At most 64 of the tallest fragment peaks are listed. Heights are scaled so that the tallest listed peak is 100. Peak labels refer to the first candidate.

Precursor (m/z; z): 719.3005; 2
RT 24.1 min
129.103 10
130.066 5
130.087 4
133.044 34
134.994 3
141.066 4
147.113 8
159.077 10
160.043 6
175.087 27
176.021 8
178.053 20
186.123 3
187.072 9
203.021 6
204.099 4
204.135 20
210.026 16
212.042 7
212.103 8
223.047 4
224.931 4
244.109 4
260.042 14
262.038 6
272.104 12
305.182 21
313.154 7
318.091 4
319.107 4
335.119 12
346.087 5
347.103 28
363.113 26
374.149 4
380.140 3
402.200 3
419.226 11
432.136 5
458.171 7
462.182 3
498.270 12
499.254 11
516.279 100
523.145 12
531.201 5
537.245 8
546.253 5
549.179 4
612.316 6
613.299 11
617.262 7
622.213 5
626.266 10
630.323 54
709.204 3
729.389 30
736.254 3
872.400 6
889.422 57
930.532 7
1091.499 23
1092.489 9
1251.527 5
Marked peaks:
y1 +K	147.113
y2 +G	204.135
y3 +T	305.182
y4 +N	419.226
y5 +P	516.279
y6 +N	630.323
y7 +V	729.389
y8 +C(+57.02)	889.422
y9 +W(+15.99)	1091.499
y9²⁺	546.253
y10 +C(+57.02)	1251.527
y10²⁺	626.266
b2 +GE	187.072
b3 +C(+57.02)	347.103
b4 +W(+15.99)	549.179
b5 +C(+57.02)	709.204
y1-H2O	129.103
y1-NH3	130.087
y2-H2O	186.123
y4-NH3	402.200
y5-H2O	498.270
y5-NH3	499.254
y6-H2O	612.316
y6-NH3	613.299
y8-NH3	872.400
y9-H2O²⁺	537.245
y10-H2O²⁺	617.262
a2	159.077
a3	319.107
int. NP	212.103
int. PNT	313.154
int. C(+57.02)W(+15.99)-CO	335.119
int. C(+57.02)W(+15.99)	363.113
int. C(+57.02)VN	374.149
int. W(+15.99)C(+57.02)V	462.182
int. C(+57.02)W(+15.99)C(+57.02)	523.145
int. C(+57.02)W(+15.99)C(+57.02)V	622.213
imm. C(cam)	133.044
Call: GEC(+57.02)W(+15.99)C(+57.02)VNPNTGK
Conf.: 90%
Elemental formula: C58H88N18O21S2
Monoisotopic mass: 1436.5813 Da
Precursor error: +3.6 ppm
Bonds covered: 10 of 11
Protein match: Insulin-like growth factor-binding protein 2 (IGFBP2, P18065)
Location: 281-292
Neutral mass: 1436.586 Da

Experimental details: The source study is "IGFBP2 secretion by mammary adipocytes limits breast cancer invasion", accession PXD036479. The biological source of the sample is Homo sapiens. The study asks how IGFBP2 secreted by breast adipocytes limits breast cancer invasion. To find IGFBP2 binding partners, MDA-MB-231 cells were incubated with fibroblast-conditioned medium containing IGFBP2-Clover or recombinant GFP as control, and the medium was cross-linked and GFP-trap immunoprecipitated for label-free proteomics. Recorded for this sample: material: conditioned medium; extract: GFP-trap immunoprecipitation after DTBP cross-linking. Digestion protease: trypsin. Setup: Q Exactive HF, HCD.